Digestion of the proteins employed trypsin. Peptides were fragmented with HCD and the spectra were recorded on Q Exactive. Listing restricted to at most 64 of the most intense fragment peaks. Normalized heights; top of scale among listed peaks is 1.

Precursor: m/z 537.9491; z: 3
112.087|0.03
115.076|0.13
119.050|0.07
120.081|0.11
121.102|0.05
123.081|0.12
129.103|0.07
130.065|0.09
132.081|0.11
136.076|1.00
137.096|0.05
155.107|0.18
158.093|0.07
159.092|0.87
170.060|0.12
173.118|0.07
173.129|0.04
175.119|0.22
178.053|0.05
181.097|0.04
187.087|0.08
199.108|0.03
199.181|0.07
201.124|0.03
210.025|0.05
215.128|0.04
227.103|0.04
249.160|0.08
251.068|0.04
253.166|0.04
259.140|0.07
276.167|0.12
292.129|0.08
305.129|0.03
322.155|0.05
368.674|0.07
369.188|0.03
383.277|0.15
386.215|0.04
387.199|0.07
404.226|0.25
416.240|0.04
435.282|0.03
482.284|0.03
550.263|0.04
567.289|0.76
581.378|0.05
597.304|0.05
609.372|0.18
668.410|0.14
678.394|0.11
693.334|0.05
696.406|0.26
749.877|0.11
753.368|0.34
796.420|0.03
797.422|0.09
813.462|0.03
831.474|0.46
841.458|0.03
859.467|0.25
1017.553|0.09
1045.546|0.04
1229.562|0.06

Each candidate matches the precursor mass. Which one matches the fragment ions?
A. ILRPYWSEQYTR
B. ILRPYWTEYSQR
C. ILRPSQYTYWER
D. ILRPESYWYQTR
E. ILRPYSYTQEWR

D fits best.

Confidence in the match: 0.99
Peak assignments:
112.09	Imm-R-NH3
136.08	Imm-Y
158.09	y1-NH3
159.09	Imm-W
175.12	y1
199.11	internal PE-CO
199.18	a2
227.10	internal PE
259.14	y2-NH3
276.17	y2
292.13	internal YQ
368.67	y5-NH3++
383.28	b3
386.22	y3-H2O
387.20	y3-NH3
404.23	y3
550.26	y4-NH3
567.29	y4
581.38	a5
609.37	b5
668.41	a6
678.39	b6-H2O
693.33	y10++
696.41	b6
749.88	y11++
753.37	y5
831.47	a7
841.46	b7-H2O
859.47	b7
1017.55	a8
1045.55	b8
1229.56	y9